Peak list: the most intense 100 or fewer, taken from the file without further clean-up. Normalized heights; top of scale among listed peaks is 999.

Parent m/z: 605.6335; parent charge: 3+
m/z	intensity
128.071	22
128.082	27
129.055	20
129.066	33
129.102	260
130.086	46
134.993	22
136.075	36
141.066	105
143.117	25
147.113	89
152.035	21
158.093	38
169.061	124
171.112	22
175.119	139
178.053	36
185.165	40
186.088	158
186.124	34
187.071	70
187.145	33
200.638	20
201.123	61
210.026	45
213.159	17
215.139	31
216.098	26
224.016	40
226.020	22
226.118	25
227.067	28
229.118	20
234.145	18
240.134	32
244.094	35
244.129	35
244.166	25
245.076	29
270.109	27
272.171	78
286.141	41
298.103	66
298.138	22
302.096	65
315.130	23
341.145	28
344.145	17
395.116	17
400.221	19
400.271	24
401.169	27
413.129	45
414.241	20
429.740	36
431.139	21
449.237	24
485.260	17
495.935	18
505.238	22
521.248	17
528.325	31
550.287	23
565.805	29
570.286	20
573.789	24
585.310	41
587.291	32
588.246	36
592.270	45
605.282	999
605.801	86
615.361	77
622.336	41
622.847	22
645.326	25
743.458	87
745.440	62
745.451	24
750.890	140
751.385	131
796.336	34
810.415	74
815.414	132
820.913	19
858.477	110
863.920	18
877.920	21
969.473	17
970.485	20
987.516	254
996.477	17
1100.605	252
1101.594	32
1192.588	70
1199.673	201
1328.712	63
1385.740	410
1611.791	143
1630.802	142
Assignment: ANEDGEVIEDKSKQPR (0.99)
Monoisotopic mass: 1813.8806 Da
Precursor error: -1.1 ppm
Cleavages seen: 13 of 15
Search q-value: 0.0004
Ions assigned: 1385.740 y12, 987.516 y8, 1100.605 y9, 1199.673 y10, 186.088 b2, 1611.791 y14-H2O, 750.890 y13(2+), 175.119 y1, 815.414 y14(2+), 169.061 b2-NH3, 858.477 y7, 743.458 y6, 272.171 y2, 615.361 y5, 187.071 internal GE, 298.103 b3-NH3, 302.096 internal EDG, 1328.712 y11, 201.123 internal EV-CO, 592.270 b11-NH3(2+), 413.129 b4-NH3, 286.141 internal GEV, 185.165 internal VI-CO, 158.093 a2, 429.740 y7(2+), 244.094 internal NE, 244.129 internal DK, 528.325 y4, 245.076 internal ED, 227.067 internal ED-H2O, 401.169 internal DGEV, 216.098 internal NE-CO, 226.118 internal QP, 315.130 b3, 431.139 internal EDGE, 970.485 y8-NH3, 229.118 internal EV, 863.920 y15-NH3(2+), 213.159 internal VI, 485.260 y8-H2O(2+)

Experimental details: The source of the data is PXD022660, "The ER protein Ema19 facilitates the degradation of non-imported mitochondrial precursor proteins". Species listed for the study: Chlamydomonas reinhardtii and Saccharomyces cerevisiae. The sample: material: cell lysate; medium: full medium with 2% glucose; extract: GFP-Trap co-immunoprecipitation, on-bead tryptic digest. Protease: trypsin. Measurements were performed with Q Exactive HF as the instrument. Processing: isotope clusters collapsed and converted to charge 1; other peaks left as measured.